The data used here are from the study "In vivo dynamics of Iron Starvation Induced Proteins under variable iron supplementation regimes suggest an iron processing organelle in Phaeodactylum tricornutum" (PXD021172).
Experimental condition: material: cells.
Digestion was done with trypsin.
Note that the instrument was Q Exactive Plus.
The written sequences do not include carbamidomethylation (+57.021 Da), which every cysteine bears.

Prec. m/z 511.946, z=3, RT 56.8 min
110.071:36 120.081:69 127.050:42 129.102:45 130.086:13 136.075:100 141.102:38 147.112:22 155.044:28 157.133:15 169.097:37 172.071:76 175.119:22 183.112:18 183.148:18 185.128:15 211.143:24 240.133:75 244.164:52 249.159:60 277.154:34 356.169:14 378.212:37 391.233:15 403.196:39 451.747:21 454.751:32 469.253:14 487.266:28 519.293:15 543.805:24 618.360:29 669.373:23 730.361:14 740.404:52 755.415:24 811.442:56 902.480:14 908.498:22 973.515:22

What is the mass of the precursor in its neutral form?
(m/z − 1.00728) × 3 = 1532.816 Da.

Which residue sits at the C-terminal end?
Lysine (K).

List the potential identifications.
1. GNLYIAFHVQFPK (prob. 0.99)

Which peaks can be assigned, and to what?
m/z 147.112: y1
m/z 244.164: y2
m/z 391.233: y3
m/z 519.293: y4
m/z 618.360: y5
m/z 755.415: y6
m/z 378.212: y6²⁺
m/z 902.480: y7
m/z 451.747: y7²⁺
m/z 973.515: y8
m/z 487.266: y8²⁺
m/z 543.805: y9²⁺
m/z 172.071: b2
m/z 129.102: y1-H2O
m/z 130.086: y1-NH3
m/z 155.044: b2-NH3
m/z 157.133: int IA-CO
m/z 185.128: int IA
m/z 249.159: int LY-CO
m/z 277.154: int LY
m/z 356.169: int AFH
m/z 469.253: int IAFH
m/z 110.071: immonium H
m/z 120.081: immonium F
m/z 136.075: immonium Y

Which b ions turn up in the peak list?
b2.

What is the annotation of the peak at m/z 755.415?
Assignment for m/z 755.415: y6, i.e. the last 6 residues (HVQFPK), charge 1+.

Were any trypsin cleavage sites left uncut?
Zero missed sites.

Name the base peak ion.
Assignment for m/z 136.075: immonium Y, i.e. the immonium ion of tyrosine.